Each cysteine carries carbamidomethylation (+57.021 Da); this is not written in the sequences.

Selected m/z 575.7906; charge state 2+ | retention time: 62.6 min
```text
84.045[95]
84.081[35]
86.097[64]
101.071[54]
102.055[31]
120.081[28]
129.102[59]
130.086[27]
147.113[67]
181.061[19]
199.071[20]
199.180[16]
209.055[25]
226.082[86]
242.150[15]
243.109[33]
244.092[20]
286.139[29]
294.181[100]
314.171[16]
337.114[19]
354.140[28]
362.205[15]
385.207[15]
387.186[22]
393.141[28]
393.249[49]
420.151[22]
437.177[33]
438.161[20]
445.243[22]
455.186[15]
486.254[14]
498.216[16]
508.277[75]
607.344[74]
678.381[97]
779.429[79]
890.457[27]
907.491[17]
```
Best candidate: ENQTAVDVFK (confidence 99%)
PTMs: none
Formula: C50H79N13O18
Calculated monoisotopic mass: 1149.5666 Da
Error: +0.0 ppm
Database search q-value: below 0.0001
Species: Mus musculus
Observed mass: 1149.567 Da
Interpreted peaks: y2 294.181; y6 678.381; imm E-H2O 84.045; b2-H2O 226.082; y7 779.429; y4 508.277; y5 607.344; y1 147.113; y1-H2O 129.102; imm Q 101.071; y3 393.249; imm K-NH3 84.081; int(NQ) 243.109; a1 102.055; int(AVD) 286.139; b3-H2O 354.140; imm F 120.081; y8-NH3 890.457; y1-NH3 130.086; y8-H2O++ 445.243; int(TAVD) 387.186; b2 244.092; y8 907.491; int(VDV) 314.171; int(AVDV) 385.207; b4-H2O 455.186

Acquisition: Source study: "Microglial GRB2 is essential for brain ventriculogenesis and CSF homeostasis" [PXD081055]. Species sampled: Mus musculus. Conditions of this sample: material: whole brain; genotype: microglia-specific Grb2 knockout (Cx3cr1-Cre Grb2 fl/fl); health: hydrocephalus. The proteins had been digested by trypsin. For these measurements the instrument was Q Exactive Plus and fragmentation was done by HCD.